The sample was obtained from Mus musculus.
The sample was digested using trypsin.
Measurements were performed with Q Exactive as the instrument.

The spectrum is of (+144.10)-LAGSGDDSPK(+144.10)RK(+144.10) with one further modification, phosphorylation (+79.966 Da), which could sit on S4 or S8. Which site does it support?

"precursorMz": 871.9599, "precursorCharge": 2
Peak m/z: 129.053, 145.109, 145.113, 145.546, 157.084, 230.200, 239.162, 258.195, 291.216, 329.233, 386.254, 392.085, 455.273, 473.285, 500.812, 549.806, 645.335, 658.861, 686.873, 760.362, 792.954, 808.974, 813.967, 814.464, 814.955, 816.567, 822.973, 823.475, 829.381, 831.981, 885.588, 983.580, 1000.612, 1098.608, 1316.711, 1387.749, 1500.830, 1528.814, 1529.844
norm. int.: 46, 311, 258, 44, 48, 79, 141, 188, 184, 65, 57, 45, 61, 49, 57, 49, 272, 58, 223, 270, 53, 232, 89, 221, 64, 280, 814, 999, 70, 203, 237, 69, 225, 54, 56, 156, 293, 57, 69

(+144.10)-LAGSGDDS(+79.97)PK(+144.10)RK(+144.10), with S8 as the site. S8 fits b6+ at 645.335, b7+ at 760.362 and y5+ at 983.580; the alternative, S4, fails to.

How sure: high, 99%
Peaks accounted for: 823.48 [p-H3PO4++ 13C], 822.97 [p-H3PO4++], 145.11 [intact tag], 816.57 [y4+], 645.34 [b6+], 760.36 [b7+], 885.59 [y5-H3PO4+], 1000.61 [y6-H3PO4+], 258.20 [b1+], 291.22 [y1+], 1387.75 [y11-H3PO4+], 230.20 [a1+], 829.38 [b8-H3PO4+], 983.58 [y5+], 329.23 [b2+], 455.27 [b4-H2O+], 658.86 [y10-H3PO4++], 500.81 [y6-H3PO4++], 386.25 [b3+], 1316.71 [y10-H3PO4+], 1098.61 [y6+], 473.29 [b4+], 549.81 [y6++]